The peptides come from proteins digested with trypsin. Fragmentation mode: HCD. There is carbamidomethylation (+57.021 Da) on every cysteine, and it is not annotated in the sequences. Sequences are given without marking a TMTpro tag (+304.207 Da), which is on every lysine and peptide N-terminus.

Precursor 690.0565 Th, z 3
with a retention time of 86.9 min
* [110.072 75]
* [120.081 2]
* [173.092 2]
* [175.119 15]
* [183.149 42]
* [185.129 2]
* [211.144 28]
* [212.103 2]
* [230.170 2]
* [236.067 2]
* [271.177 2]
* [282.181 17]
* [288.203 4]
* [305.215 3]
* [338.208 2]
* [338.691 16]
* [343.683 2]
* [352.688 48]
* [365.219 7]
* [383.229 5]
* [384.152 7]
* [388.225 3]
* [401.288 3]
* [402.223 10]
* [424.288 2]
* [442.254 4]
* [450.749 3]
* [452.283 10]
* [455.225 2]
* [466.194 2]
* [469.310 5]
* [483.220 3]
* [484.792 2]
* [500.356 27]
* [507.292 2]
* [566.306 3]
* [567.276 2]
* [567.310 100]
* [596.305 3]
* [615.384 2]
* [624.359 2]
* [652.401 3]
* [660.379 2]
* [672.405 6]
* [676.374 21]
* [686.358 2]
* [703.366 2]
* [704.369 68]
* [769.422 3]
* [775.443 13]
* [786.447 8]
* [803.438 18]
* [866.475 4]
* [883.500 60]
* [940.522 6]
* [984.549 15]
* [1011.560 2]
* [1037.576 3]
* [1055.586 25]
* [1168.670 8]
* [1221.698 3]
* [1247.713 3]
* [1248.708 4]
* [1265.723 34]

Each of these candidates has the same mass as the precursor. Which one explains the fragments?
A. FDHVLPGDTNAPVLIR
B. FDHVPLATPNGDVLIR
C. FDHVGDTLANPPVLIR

Best fit: B
The counts of b and y ions that match are 13 for A, 21 for B and 11 for C.

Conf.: 99%
Fragment annotation: 110.072 imm(H), 120.081 imm(F), 173.092 int. AT, 175.119 y1, 183.149 int. PL-CO, 185.129 int. LA, 211.144 int. PL, 212.103 int. PN, 271.177 y2-NH3, 282.181 int. PLA, 288.203 y2, 305.215 intact tag, 343.683 b3-H2O²⁺, 352.688 b3²⁺, 383.229 int. PLAT, 384.152 int. PNGD, 401.288 y3, 402.223 b4²⁺, 424.288 a1, 442.254 y8²⁺, 450.749 b5²⁺, 452.283 b1, 483.220 int. PNGDV, 500.356 y4, 507.292 b6²⁺, 567.310 b2, 596.305 int. PNGDVL, 615.384 y5, 624.359 y12-H2O²⁺, 672.405 y6, 676.374 a3, 686.358 b3-H2O, 704.369 b3, 769.422 y7-NH3, 775.443 a4, 786.447 y7, 803.438 b4, 866.475 y8-NH3, 883.500 y8, 984.549 y9, 1037.576 y10-H2O, 1055.586 y10, 1168.670 y11, 1247.713 y12-H2O, 1248.708 y12-H2O 13C, 1265.723 y12